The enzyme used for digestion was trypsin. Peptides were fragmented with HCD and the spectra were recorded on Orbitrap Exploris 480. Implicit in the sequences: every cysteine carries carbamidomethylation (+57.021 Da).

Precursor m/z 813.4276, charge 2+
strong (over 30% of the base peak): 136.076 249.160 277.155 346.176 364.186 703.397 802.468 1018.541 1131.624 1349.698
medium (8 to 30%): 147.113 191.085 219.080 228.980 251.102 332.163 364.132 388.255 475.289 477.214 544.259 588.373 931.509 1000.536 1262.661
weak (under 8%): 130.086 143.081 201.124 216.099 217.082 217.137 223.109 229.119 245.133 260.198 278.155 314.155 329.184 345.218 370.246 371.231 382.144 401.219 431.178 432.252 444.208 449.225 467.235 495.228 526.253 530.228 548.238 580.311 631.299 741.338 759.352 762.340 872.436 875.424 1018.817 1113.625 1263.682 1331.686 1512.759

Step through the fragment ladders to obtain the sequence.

Given a precursor m/z of 813.4276 and a charge of 2+, the neutral mass equals 1624.841 Da.

The y series is read from the C-terminus and starts from water plus a proton (19.018):
y1 147.113: +128.095 = K
y2 260.198: +113.085 = L/I
y3 388.255: +128.057 = Q
y4 475.289: +87.034 = S
y5 588.373: +113.084 = L/I
y6 703.397: +115.024 = D
y7 802.468: +99.071 = V
y8 931.509: +129.041 = E
y9 1018.541: +87.032 = S
y10 1131.624: +113.083 = L/I
y11 1262.661: +131.037 = M
y12 1349.698: +87.037 = S
y13 1512.759: +163.061 = Y
From the final y ion to the whole peptide (MH+): 113.09 = L/I

b series, read from the N-terminus, starting from a proton (1.007):
b2 277.155: +276.148 = a mass that would fit L/I + Y
b3 364.186: +87.031 = S
b4 495.228: +131.042 = M

matched_peptide = LYSMLSEVDLSQIK; calculated_mass = 1624.838 Da. Caveat: nothing in these steps tells L from I.

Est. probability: 0.99
Identified fragments:
147.11 → y1
260.20 → y2
388.26 → y3
475.29 → y4
588.37 → y5
703.40 → y6
802.47 → y7
931.51 → y8
1018.54 → y9
1131.62 → y10
1262.66 → y11
1349.70 → y12
1512.76 → y13
277.16 → b2
364.19 → b3
495.23 → b4
130.09 → y1-NH3
370.25 → y3-H2O
371.23 → y3-NH3
1000.54 → y9-H2O
1331.69 → y12-H2O
346.18 → b3-H2O
477.21 → b4-H2O
249.16 → a2
467.24 → a4
191.09 → internal SM-CO
201.12 → internal LS
216.10 → internal SQ
217.08 → internal SE
217.14 → internal ML-CO
219.08 → internal SM
223.11 → internal YS-CO
229.12 → internal EV
245.13 → internal ML
251.10 → internal YS
314.16 → internal SML-H2O
329.18 → internal LSQ
332.16 → internal SML
364.13 → internal YSM-H2O
382.14 → internal YSM
431.18 → internal SEVD
444.21 → internal DLSQ
136.08 → Imm-Y